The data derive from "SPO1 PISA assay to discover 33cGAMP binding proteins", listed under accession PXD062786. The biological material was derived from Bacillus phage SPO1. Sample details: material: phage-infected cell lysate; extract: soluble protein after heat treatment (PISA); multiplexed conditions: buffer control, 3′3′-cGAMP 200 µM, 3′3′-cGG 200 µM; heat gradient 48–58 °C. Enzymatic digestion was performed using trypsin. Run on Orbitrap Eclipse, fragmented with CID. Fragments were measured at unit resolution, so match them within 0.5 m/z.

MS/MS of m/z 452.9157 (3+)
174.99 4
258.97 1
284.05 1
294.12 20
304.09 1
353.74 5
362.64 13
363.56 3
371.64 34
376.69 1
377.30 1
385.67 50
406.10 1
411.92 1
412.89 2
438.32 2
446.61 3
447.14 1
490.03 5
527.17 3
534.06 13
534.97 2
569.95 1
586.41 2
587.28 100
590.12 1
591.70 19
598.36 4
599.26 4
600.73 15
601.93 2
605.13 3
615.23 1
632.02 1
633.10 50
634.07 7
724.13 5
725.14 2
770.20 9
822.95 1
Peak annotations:
174.99 → y1 +R
490.03 → y3 +WE
587.28 → y4 +P
294.12 → y4^2
724.13 → y5 +H
362.64 → y5^2
534.06 → b2 +(+304.21)-TQ
633.10 → b3 +V
770.20 → b4 +H
385.67 → b4^2
527.17 → b6^2 +PW
591.70 → b7^2 +E
605.13 → a3
534.97 → b2+i
634.07 → b3+i
725.14 → y5+i
Matches:
1. (+304.21)-TQVHPWER (99%)
Molecular formula: C55[13C]7H94N16[15N]2O16
Explained intensity: 77%
Backbone bonds with an ion: 6 of 7
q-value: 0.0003
Neutral mass: 1355.725 Da